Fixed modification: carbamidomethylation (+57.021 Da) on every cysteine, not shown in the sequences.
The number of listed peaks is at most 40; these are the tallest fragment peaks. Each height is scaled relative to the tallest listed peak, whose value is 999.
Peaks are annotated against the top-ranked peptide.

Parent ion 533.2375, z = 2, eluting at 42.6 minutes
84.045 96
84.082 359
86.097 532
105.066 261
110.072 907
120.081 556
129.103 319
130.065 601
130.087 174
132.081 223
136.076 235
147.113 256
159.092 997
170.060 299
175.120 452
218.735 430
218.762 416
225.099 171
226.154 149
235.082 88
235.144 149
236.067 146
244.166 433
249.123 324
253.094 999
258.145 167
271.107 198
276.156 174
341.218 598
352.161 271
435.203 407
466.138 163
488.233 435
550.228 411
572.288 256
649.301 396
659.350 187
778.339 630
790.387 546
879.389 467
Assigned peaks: 175.120 is y1, 435.203 is y3, 550.228 is y4, 649.301 is y5, 778.339 is y6, 879.389 is y7, 84.045 is imm E-H2O, 159.092 is imm W
Proposed peptides:
#1 WTEVDMER | 99%
Elemental formula: C45H68N12O16S
Calculated monoisotopic mass: 1064.4597 Da
Share of listed intensity explained: 26%
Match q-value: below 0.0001
Source protein: Electron transfer flavoprotein-ubiquinone oxidoreductase (Etf-QO, Q7JWF1)
Observed mass: 1064.460 Da
Order not shown by the fragments: M6-E7

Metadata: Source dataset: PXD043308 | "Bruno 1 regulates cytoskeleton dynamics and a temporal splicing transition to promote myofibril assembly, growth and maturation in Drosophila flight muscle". The sample originates from Drosophila melanogaster. The sample: material: flight muscle. Proteins were proteolysed with trypsin. Mass spectrometer: Q Exactive HF. Fragmentation method: HCD.